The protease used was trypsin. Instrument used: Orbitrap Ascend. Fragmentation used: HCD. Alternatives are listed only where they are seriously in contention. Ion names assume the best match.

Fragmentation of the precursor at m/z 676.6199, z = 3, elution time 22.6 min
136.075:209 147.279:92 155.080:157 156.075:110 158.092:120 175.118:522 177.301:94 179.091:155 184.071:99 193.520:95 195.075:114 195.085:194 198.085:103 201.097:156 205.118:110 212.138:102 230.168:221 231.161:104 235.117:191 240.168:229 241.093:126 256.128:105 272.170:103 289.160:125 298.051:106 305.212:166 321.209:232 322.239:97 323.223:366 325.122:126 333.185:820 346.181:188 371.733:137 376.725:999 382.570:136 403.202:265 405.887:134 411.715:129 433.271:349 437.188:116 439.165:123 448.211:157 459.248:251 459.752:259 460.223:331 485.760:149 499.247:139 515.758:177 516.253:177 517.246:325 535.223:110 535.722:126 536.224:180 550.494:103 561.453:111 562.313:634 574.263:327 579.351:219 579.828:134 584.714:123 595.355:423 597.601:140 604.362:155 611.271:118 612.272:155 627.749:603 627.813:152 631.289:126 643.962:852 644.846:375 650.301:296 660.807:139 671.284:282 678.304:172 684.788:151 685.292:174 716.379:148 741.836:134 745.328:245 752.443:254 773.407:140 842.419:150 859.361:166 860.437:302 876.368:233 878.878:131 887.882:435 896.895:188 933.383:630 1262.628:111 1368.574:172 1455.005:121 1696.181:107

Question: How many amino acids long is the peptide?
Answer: 16 residues long.

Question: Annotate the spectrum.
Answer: 175.118: y1 +R, 333.185: y3 +TG, 448.211: y4 +D, 678.304: y6 +TE, 584.714: y10 2+, 433.271: b1 +[TMTpro]-Q, 562.313: b2 +E, 716.379: b4 +PG, 773.407: b5 +G, 860.437: b6 +S, 499.247: b7 2+ +H, 158.092: y1-NH3, 876.368: y8-H3PO4, 933.383: y9-H3PO4, 535.722: y10-H3PO4 2+, 1368.574: y14-H3PO4, 684.788: y14-H3PO4 2+, 842.419: b6-H2O, 741.836: b12-H3PO4 2+, 643.962: parent-H3PO4 3+, 305.212: intact tag, 685.292: y14-H3PO4 2+ isotope

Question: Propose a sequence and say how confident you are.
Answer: [TMTpro]-QEPGGSHGS[Phospho]ETEDTGR (95%)

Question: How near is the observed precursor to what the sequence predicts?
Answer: Calc. m/z 676.6257, error -8.6 ppm.

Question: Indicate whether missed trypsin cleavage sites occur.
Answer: No.

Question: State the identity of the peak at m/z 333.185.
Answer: The annotation at m/z 333.185 is y3, which stands for the last 3 residues (TGR), charge 1+.

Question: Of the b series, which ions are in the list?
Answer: b1, b2, b4, b5, b6 and b7.